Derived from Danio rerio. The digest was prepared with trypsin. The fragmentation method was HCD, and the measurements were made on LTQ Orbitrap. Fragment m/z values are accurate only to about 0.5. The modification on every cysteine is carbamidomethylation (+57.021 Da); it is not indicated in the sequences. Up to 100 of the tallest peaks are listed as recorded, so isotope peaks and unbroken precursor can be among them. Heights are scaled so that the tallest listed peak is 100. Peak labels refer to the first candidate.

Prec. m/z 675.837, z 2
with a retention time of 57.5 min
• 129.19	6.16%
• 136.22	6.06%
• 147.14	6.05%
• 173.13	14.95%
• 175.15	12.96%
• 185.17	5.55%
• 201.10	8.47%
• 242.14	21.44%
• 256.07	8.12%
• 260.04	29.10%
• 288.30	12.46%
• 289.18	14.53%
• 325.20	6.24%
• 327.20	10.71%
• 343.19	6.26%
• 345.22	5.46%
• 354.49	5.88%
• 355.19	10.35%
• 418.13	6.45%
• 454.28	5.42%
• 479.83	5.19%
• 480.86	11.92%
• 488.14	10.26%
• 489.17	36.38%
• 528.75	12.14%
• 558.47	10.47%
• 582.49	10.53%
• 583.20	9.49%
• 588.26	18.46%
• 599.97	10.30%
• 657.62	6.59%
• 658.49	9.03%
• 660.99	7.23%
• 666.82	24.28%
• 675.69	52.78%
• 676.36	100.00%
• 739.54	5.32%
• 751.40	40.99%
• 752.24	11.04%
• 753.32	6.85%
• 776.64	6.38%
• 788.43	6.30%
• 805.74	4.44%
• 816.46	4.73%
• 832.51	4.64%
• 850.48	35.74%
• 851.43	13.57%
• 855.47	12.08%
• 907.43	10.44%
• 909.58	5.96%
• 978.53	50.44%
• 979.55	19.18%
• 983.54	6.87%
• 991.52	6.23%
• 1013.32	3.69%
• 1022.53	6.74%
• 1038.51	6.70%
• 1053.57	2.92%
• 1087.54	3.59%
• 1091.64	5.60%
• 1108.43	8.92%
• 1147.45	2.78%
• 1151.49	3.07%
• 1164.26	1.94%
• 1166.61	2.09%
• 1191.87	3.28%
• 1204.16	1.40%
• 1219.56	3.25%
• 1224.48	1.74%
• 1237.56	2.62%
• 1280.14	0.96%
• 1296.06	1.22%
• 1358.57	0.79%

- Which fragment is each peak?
  175.15 is y1 +R, 289.18 is y2 +N, 418.13 is y3 +E, 489.17 is y4 +A, 588.26 is y5 +V, 751.40 is y6 +Y, 850.48 is y7 +V, 978.53 is y8 +Q, 1091.64 is y9 +I, 173.13 is b2 +DG, 260.04 is b3 +S, 242.14 is b3-H2O, 355.19 is b4-H2O, 583.20 is b6-NH3, 345.22 is a4, 666.82 is p-H2O++, 136.22 is imm. Y, 752.24 is y6 13C, 851.43 is y7 13C, 979.55 is y8 13C

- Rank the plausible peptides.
  DGSIQVYVAENR
Probability: 0.99

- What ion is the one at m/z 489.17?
  m/z 489.17 is due to y4, that is, the last 4 residues (AENR), charge 1+.

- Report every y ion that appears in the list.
  y1, y2, y3, y4, y5, y6, y7, y8 and y9.